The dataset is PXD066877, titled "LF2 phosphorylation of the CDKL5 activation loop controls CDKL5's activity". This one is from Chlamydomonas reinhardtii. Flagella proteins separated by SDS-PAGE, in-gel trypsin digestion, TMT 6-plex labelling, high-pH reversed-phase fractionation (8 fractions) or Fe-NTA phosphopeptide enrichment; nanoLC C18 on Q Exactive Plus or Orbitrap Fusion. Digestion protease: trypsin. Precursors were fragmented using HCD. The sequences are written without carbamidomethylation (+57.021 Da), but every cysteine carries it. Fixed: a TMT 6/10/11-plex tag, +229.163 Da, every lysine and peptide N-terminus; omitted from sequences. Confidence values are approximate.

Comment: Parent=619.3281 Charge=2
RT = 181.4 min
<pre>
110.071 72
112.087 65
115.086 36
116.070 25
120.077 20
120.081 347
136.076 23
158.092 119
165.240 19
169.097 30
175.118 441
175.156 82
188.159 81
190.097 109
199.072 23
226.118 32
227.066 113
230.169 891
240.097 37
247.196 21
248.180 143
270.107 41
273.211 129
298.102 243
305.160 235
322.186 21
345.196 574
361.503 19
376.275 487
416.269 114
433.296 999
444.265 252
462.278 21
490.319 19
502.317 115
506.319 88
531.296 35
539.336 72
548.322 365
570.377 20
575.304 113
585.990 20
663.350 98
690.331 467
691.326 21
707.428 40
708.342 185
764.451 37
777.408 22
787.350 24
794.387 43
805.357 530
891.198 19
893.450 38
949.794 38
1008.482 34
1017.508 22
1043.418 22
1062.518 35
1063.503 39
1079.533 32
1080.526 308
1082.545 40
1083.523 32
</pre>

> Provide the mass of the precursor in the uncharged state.
Using (m/z − 1.00728) × 2, the mass is 1236.642 Da.

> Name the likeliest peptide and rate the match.
  DVMDN[Deamidated]GK	very strong

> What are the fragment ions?
230.169 is tag ion; 345.196 is b1; 376.275 is y1; 416.269 is a2; 433.296 is y2; 444.265 is b2; 531.296 is y3-NH3; 548.322 is y3; 575.304 is b3; 663.350 is y4; 690.331 is b4; 787.350 is b5-H2O; 794.387 is y5; 805.357 is b5; 893.450 is y6

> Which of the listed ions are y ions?
y1, y2, y3, y4, y5 and y6.

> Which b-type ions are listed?
b1, b2, b3, b4 and b5.